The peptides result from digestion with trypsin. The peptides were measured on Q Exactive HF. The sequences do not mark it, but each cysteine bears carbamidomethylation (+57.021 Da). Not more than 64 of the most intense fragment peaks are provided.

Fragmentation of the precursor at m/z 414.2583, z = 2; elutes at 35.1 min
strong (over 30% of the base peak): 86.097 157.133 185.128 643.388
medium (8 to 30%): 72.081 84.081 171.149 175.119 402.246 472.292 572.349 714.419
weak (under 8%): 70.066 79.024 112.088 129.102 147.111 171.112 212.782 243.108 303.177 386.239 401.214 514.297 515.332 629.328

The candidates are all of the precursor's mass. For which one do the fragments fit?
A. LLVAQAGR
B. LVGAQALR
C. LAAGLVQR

Pick C, LAAGLVQR.

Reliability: 99%
Assigned peaks: y1 at 175.119; y2 at 303.177; y3 at 402.246; y4 at 515.332; y5 at 572.349; y6 at 643.388; y7 at 714.419; b2 at 185.128; a2 at 157.133; int GL at 171.112; immonium V at 72.081; immonium L/I at 86.097; immonium R-NH3 at 112.088